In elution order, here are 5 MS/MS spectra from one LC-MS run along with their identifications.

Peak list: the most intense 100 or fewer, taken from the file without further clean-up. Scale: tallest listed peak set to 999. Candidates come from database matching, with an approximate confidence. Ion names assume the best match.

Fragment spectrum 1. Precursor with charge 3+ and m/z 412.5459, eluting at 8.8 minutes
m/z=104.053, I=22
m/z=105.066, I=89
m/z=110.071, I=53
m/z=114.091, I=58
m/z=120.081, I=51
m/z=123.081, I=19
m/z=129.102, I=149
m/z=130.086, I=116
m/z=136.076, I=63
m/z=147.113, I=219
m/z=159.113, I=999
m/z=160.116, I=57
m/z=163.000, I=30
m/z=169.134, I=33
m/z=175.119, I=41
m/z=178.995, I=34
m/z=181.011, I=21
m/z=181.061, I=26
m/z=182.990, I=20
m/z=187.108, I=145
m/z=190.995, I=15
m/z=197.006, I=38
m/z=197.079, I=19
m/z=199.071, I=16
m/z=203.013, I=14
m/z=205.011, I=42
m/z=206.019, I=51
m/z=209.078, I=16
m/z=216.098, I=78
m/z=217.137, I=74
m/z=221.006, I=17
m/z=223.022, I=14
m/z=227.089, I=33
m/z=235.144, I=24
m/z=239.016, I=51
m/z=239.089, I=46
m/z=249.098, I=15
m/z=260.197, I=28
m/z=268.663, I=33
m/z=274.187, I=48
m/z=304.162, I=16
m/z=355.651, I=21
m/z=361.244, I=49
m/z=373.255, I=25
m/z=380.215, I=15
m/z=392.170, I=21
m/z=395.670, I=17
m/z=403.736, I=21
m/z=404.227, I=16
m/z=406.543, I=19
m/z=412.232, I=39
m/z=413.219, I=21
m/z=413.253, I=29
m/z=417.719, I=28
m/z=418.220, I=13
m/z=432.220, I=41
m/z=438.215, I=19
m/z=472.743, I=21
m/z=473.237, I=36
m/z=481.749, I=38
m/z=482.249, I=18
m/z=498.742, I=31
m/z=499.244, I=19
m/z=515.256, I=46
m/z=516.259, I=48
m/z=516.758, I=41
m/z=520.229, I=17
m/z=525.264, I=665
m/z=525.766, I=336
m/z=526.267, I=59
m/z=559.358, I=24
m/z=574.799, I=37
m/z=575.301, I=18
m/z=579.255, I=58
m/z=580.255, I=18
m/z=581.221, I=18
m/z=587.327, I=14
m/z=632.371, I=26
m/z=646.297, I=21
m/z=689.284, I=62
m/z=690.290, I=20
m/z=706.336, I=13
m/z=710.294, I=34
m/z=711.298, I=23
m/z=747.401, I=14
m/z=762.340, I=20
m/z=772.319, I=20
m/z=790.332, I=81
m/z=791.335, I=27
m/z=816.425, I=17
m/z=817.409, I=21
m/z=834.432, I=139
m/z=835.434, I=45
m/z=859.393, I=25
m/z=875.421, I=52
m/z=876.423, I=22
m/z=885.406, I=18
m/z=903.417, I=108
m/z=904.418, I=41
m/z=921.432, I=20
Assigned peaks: 147.113: y1, 260.197: y2, 361.244: y3, 632.371: y5, 747.401: y6, 834.432: y7, 417.719: y7++, 481.749: y8++, 525.264: y9++, 574.799: y10++, 187.108: b2, 129.102: y1-H2O, 130.086: y1-NH3, 816.425: y7-H2O, 817.409: y7-NH3, 472.743: y8-H2O++, 473.237: y8-NH3++, 516.259: y9-H2O++, 159.113: a2, 406.543: parent-H2O+++, 216.098: internal-SQ, 160.116: a2 iso1, 418.220: y7++ iso1, 482.249: y8++ iso1, 516.758: y9-H2O++ iso1, 525.766: y9++ iso1, 526.267: y9++ iso2, 575.301: y10++ iso1, 835.434: y7 iso1
Proposed peptide: SVSQSDRDTLK
Probability correct: 99%
Monoisotopic mass: 1234.6153 Da
Precursor error: +0.4 ppm

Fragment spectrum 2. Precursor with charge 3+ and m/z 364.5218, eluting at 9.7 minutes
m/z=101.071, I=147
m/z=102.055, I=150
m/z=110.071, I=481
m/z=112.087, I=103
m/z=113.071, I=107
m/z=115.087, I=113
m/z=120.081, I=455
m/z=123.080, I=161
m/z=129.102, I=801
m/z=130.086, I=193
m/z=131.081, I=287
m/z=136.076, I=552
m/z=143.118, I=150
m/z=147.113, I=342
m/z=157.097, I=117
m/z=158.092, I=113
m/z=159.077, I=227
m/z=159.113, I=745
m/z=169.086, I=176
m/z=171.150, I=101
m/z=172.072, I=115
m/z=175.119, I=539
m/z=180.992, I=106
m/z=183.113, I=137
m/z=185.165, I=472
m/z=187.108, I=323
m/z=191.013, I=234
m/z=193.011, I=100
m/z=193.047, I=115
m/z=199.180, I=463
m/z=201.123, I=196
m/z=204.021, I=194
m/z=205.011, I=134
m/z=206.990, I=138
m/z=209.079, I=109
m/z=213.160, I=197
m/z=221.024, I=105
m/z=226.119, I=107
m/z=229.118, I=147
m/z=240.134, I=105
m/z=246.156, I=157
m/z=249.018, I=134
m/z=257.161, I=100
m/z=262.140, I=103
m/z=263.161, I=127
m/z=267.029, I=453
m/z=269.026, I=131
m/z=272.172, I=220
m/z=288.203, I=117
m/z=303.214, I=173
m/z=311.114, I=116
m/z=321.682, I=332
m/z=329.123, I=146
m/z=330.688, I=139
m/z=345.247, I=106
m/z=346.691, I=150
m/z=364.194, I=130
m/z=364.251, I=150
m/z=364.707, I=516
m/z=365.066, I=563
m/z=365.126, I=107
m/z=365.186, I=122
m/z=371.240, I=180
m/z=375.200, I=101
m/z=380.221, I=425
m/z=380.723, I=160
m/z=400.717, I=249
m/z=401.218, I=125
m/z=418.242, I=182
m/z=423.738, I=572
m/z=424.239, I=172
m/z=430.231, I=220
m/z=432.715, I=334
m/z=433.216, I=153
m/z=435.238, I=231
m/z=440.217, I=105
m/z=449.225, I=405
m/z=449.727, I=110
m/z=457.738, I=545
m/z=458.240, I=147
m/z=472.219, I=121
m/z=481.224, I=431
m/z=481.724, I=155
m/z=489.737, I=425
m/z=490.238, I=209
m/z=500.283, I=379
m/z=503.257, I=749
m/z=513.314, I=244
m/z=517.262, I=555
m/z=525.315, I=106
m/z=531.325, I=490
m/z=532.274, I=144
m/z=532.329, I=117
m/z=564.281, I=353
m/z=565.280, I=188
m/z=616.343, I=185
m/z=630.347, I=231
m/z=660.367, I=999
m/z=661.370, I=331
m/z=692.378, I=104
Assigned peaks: 175.119: y1, 435.238: y3, 564.281: y4, 692.378: y5, 346.691: y5++, 432.715: y7++, 489.737: y8++, 158.092: y1-NH3, 371.240: y3-CH4SO, 500.283: y4-CH4SO, 400.717: y7-CH4SO++, 457.738: y8-CH4SO++, 481.224: y8-NH3++, 257.161: a3, 102.055: Imm-E, 112.087: Imm-R-NH3, 401.218: y7-CH4SO++ iso1, 433.216: y7++ iso1, 458.240: y8-CH4SO++ iso1, 481.724: y8-NH3++ iso1, 490.238: y8++ iso1, 565.280: y4 iso1
Proposed peptide: INGDKEIM(+15.99)R
Probability correct: 90%
Monoisotopic mass: 1090.5441 Da
Precursor error: -0.5 ppm

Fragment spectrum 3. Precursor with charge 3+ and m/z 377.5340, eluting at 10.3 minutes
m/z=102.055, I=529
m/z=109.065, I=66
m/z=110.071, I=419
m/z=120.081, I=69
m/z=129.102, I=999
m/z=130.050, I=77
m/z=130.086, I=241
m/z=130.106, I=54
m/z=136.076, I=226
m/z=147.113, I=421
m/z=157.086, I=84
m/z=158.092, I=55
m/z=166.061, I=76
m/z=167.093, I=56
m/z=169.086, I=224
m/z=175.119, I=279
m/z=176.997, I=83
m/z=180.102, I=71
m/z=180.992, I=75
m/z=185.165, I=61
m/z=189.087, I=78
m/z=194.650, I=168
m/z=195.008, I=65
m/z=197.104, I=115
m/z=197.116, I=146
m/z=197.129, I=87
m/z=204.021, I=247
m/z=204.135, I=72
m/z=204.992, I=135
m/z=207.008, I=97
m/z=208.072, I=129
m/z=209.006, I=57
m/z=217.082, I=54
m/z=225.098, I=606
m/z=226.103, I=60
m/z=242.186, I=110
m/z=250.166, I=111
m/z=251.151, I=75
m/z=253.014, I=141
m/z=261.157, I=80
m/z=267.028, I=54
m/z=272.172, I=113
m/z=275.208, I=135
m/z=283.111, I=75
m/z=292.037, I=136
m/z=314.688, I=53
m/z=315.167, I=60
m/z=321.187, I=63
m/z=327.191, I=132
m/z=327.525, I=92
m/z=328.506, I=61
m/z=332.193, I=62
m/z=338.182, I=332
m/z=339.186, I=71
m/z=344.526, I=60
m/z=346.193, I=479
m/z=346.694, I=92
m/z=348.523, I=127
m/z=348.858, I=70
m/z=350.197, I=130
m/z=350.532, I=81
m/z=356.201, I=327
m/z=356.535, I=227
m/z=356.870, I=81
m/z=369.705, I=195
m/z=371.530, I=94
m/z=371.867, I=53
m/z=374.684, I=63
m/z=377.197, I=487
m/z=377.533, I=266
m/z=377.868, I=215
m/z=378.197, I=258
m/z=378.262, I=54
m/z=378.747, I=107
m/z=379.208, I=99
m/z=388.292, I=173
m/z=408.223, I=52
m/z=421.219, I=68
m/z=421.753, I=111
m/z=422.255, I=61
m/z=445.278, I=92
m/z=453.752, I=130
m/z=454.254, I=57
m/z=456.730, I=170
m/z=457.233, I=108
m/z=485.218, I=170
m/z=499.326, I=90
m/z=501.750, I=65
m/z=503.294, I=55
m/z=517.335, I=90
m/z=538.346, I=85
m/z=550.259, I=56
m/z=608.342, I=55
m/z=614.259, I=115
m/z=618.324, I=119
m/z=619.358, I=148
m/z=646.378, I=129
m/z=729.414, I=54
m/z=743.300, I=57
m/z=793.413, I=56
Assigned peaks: 147.113: y1, 275.208: y2, 388.292: y3, 194.650: y3++, 517.335: y4, 646.378: y5, 793.413: y6, 453.752: y7++, 348.523: y8+++, 225.098: b2, 338.182: b3, 485.218: b4, 614.259: b5, 743.300: b6, 129.102: y1-H2O, 130.086: y1-NH3, 499.326: y4-H2O, 250.166: y4-H2O++, 314.688: y5-H2O++, 729.414: y6-CH4SO, 421.753: y7-CH4SO++, 421.219: b4-CH4SO, 550.259: b5-CH4SO, 197.104: a2, 356.201: parent-CH4SO+++, 371.530: parent-H2O+++, 377.533: parent+++, 102.055: Imm-E, 110.071: Imm-H, 130.106: y1-H2O iso1, 226.103: b2 iso1, 339.186: b3 iso1, 348.858: y8+++ iso1, 356.535: parent-CH4SO+++ iso1, 356.870: parent-CH4SO+++ iso2, 371.867: parent-H2O+++ iso1, 377.868: parent+++ iso1, 422.255: y7-CH4SO++ iso1, 454.254: y7++ iso1
Proposed peptide: SHLM(+15.99)EELKK
Probability correct: 99%
Monoisotopic mass: 1129.5801 Da
Precursor error: +0.0 ppm

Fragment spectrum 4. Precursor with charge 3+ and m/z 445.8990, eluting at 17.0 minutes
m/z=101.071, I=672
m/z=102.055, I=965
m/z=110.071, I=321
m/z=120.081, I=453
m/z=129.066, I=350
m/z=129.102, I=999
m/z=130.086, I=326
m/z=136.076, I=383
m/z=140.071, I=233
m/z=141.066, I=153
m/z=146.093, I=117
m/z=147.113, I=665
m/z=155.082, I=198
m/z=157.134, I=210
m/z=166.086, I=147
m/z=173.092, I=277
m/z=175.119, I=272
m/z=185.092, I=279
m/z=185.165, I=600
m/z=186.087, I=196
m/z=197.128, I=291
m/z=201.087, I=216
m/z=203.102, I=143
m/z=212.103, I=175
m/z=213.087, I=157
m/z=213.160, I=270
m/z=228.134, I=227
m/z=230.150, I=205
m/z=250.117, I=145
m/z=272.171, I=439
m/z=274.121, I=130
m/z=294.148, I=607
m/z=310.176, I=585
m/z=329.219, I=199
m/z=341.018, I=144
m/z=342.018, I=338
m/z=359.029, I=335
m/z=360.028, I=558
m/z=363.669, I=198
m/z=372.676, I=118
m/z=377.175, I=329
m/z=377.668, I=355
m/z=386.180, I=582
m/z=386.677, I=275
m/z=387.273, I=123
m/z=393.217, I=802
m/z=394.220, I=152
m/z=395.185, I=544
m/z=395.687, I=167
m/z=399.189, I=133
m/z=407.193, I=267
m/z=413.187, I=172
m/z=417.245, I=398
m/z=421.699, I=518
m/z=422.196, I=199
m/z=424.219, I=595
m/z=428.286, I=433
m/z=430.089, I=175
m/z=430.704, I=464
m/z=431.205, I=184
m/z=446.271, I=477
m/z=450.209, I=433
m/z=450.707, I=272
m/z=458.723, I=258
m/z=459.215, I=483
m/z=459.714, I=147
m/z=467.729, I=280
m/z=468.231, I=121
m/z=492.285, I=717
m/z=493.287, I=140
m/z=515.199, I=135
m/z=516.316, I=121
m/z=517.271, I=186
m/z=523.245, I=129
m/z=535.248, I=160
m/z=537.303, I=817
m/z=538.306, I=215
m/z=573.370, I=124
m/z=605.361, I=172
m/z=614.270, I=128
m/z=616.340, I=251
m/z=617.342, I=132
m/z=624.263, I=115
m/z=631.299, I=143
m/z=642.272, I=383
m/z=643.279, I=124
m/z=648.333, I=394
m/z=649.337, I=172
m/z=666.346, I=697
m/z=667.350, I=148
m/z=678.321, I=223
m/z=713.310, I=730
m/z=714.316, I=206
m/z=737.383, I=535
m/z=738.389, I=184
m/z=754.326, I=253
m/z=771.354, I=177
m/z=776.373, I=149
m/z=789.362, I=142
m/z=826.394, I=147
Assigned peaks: 147.113: y1, 294.148: y2, 393.217: y3, 492.285: y4, 129.102: y1-H2O, 130.086: y1-NH3, 230.150: y2-CH4SO, 329.219: y3-CH4SO, 428.286: y4-CH4SO, 213.087: b2-H2O, 642.272: b6-H2O, 713.310: b7-H2O, 826.394: b8-H2O, 102.055: a1, 203.102: a2, 394.220: y3 iso1, 493.287: y4 iso1, 643.279: b6-H2O iso1, 714.316: b7-H2O iso1
Proposed peptide: ETGEKDALVVM(+15.99)K
Probability correct: 90%
Monoisotopic mass: 1334.6752 Da
Precursor error: +0.0 ppm
Looks chimeric with: QHHEVGTAGQAEINYK [z=4] - 310.176: y2, 424.219: y3, 537.303: y4, 631.299: b5, 666.346: y5, 737.383: y6, 789.362: b7

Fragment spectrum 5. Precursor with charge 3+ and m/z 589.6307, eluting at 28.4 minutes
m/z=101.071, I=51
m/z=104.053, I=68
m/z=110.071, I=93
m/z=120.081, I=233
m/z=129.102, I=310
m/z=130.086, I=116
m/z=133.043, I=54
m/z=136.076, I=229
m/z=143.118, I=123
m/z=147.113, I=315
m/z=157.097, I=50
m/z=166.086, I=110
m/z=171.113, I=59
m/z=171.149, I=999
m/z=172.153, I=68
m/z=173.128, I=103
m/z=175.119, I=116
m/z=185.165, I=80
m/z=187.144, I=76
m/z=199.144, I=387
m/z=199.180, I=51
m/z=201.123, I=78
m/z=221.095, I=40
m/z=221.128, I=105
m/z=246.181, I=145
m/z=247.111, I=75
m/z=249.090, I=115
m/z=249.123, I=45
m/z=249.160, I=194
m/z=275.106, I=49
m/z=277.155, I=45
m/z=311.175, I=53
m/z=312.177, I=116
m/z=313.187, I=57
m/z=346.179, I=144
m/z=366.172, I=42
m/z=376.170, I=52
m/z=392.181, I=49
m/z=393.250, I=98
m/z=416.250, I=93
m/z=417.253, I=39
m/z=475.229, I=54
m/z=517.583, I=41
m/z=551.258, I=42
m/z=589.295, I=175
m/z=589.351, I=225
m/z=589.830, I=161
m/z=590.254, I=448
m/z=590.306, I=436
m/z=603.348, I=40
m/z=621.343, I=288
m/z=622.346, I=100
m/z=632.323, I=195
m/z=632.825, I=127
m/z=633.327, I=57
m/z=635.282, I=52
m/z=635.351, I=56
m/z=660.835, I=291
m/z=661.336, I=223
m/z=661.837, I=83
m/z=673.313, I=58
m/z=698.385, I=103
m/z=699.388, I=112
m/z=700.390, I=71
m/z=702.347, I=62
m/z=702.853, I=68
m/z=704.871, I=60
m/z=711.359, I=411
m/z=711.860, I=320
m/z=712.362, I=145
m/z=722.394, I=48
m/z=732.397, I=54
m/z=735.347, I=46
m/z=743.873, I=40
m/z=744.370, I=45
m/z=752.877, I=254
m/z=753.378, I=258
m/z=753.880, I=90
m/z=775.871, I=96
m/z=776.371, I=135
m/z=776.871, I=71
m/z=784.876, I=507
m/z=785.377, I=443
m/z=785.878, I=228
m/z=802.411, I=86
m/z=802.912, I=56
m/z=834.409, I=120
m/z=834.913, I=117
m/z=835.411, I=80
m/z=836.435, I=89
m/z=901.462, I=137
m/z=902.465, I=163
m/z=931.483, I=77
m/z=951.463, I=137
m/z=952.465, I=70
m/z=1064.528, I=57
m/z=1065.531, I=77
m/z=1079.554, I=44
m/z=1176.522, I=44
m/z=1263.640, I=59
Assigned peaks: 147.113: y1, 246.181: y2, 393.250: y3, 621.343: y5, 311.175: y5++, 722.394: y6, 836.435: y7, 951.463: y8, 1079.554: y9, 1263.640: y11, 632.323: y11++, 660.835: y12++, 711.359: y13++, 784.876: y14++, 834.409: y15++, 199.144: b2, 346.179: b3, 129.102: y1-H2O, 130.086: y1-NH3, 702.347: y13-H2O++, 752.877: y14-CH4SO++, 775.871: y14-H2O++, 802.411: y15-CH4SO++, 171.149: a2, 221.095: internal-M(+15.99)T-CO, 247.111: internal-VM(+15.99), 249.090: internal-M(+15.99)T, 313.187: internal-PSK, 376.170: internal-PMF, 104.053: Imm-M, 120.081: Imm-F, 172.153: a2 iso1, 622.346: y5 iso1, 632.825: y11++ iso1, 633.327: y11++ iso2, 661.336: y12++ iso1, 661.837: y12++ iso2, 702.853: y13-H2O++ iso1, 711.860: y13++ iso1, 712.362: y13++ iso2, 753.378: y14-CH4SO++ iso1, 753.880: y14-CH4SO++ iso2, 776.371: y14-H2O++ iso1, 776.871: y14-H2O++ iso2, 785.377: y14++ iso1, 785.878: y14++ iso2, 802.912: y15-CH4SO++ iso1, 834.913: y15++ iso1, 835.411: y15++ iso2, 952.465: y8 iso1
Proposed peptide: VVM(+15.99)TGPSKDNTPMFVK
Probability correct: 99%
Monoisotopic mass: 1765.8743 Da
Precursor error: -2.3 ppm

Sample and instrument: Proteins were digested with trypsin. Measured on Orbitrap Exploris 480 (HCD).